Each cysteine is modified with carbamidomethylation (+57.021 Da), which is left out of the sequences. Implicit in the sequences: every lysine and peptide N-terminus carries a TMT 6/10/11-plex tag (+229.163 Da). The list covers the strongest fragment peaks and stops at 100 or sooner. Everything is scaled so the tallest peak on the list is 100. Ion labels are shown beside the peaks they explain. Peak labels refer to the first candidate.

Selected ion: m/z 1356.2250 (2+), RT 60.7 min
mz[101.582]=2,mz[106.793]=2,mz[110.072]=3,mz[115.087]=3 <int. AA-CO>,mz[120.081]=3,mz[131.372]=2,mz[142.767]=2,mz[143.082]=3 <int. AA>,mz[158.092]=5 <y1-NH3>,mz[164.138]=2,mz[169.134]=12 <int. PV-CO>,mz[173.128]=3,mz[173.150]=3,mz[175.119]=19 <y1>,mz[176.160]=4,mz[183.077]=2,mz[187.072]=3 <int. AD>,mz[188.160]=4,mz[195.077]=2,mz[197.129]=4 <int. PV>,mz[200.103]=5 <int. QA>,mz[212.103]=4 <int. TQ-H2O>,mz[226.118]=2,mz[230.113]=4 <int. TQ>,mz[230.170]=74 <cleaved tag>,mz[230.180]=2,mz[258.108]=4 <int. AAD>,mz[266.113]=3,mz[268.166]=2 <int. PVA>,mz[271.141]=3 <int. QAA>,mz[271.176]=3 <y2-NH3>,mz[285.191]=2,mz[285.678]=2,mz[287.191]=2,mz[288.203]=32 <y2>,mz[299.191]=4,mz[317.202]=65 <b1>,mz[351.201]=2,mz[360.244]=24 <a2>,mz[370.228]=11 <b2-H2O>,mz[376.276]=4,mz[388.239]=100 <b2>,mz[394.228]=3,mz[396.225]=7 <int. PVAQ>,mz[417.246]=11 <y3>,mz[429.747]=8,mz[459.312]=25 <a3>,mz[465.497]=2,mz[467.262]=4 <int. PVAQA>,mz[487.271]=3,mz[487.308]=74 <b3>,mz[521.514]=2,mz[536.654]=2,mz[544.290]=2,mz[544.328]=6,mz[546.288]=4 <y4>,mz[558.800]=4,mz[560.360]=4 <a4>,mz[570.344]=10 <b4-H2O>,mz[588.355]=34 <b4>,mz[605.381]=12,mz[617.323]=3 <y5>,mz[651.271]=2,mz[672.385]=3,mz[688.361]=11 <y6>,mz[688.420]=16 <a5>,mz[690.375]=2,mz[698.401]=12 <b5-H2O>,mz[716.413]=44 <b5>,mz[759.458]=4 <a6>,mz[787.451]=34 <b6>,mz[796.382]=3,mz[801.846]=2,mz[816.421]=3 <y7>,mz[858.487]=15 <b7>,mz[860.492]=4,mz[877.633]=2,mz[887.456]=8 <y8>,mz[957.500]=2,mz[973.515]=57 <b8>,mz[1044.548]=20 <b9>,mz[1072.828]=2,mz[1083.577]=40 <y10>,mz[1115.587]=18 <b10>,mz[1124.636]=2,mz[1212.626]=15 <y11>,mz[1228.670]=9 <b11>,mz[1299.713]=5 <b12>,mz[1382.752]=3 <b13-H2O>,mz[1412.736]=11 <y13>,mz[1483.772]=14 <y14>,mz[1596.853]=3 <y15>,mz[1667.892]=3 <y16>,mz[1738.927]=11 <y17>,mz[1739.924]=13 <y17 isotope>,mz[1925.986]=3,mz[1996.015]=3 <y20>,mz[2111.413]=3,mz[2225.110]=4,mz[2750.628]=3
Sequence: SAVTQAADAALATVEPVAQAAEELR
Estimated probability: 99%
Modified residues: only the fixed ones
Molecular formula: C113[13C]4H196N31[15N]O41
Calculated monoisotopic mass: 2710.4340 Da
Backbone bonds with an ion: 22 of 24
Organism: Mus musculus
Order not shown by the fragments: T13-V14, P16-V17

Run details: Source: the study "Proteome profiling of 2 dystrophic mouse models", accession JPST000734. Origin (species): Mus musculus. The digest was prepared with trypsin. Fragmentation was carried out by HCD, with Q Exactive as the instrument.